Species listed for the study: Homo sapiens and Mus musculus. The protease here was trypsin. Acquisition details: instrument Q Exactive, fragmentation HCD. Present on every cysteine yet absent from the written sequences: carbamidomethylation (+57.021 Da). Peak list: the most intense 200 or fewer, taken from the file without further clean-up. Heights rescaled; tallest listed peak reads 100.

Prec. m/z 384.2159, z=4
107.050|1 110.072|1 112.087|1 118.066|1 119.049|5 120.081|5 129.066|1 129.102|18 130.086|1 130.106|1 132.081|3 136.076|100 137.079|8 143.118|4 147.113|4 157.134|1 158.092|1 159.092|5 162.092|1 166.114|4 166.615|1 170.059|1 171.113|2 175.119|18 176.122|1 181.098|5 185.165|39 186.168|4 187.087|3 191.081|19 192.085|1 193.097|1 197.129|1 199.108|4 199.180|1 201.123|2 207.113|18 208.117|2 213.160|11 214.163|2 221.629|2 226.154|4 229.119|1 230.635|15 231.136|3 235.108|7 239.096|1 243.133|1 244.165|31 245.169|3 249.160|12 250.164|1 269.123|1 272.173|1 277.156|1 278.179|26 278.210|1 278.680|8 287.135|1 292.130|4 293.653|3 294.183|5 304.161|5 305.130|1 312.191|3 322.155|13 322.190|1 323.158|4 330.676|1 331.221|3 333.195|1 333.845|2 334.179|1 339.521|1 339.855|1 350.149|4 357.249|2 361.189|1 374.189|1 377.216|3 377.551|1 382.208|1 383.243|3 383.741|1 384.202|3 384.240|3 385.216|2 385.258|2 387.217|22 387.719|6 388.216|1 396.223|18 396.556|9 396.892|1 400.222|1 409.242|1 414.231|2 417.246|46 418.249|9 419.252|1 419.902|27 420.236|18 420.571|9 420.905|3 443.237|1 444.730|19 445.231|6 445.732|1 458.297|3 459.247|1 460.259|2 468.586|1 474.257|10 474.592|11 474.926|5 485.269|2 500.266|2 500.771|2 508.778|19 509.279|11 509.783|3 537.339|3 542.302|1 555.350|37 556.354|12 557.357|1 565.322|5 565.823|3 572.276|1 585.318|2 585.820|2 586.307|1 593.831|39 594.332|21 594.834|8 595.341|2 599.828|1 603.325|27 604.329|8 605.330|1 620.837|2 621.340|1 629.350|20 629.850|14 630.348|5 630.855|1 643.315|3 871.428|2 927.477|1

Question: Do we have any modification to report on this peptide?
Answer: No modifications to list.

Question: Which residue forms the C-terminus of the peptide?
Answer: Arginine (R)

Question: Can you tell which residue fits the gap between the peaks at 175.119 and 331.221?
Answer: The observed gap, 156.102, agrees with the residue mass of arginine (R), 156.101.

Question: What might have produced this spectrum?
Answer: LYAGLKDLAEERR
P(correct): 0.99

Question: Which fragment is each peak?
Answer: imm(Y) 136.076, y10++ 593.831, y11+++ 419.902, y6++ 387.217, y10++ iso1 594.332, y11++ 629.350, y8++ 508.778, y7++ 444.730, y1 175.119, y10+++ 396.223, internal YA-CO 207.113, y11+++ iso1 420.236, y3++ 230.635, y11++ iso1 629.850, a2 249.160, y12+++ iso1 474.592, y8++ iso1 509.279, y12+++ 474.257, y10+++ iso1 396.556, y11+++ iso2 420.571, imm(Y) iso1 137.079, y10++ iso2 594.834, internal YA 235.108, y6++ iso1 387.719, y7++ iso1 445.231, y11++ iso2 630.348, y9++ 565.322, y12+++ iso2 474.926, internal GL-CO 143.118, y2++ 166.114, internal YAG 292.130, y3++ iso1 231.136, y9++ iso1 565.823, y5-NH3 643.315, y2 331.221, y11+++ iso3 420.905, y8++ iso2 509.783, y9+++ 377.216, y8-NH3++ 500.266, y7-NH3 871.428, internal DL-CO 201.123, y3-H2O++ 221.629, y10-NH3++ 585.318, y3 460.259, internal YA-CO iso1 208.117, y11-NH3++ 620.837, internal GL 171.113, y10-NH3++ iso1 585.820, y8-NH3++ iso1 500.771, y10++ iso3 595.341, internal AG 129.066, y4-NH3 572.276, b2 277.156, y8+++ 339.521, y10+++ iso2 396.892, y11-NH3++ iso1 621.340, y8+++ iso1 339.855, a2 iso1 250.164, y1 iso1 176.122, y3-NH3 443.237, y7++ iso2 445.732, y11++ iso3 630.855, internal DL 229.119, imm(R-NH3) 112.087, y2++ iso1 166.615, y9+++ iso1 377.551, y5++ 330.676, y1-NH3 158.092

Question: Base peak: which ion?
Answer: m/z 136.076 is assigned as imm(Y), that is, the immonium ion of tyrosine.

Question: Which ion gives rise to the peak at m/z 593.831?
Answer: m/z 593.831 is labelled y10++, which refers to the last 10 residues (GLKDLAEERR), charge 2+.

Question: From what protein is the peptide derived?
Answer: Spectrin beta chain, non-erythrocytic 1 (SPTBN1, Q01082, Homo sapiens), residues 1679 to 1691; the same sequence is also encoded elsewhere (other genes: 1).

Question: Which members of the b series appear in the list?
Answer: b2.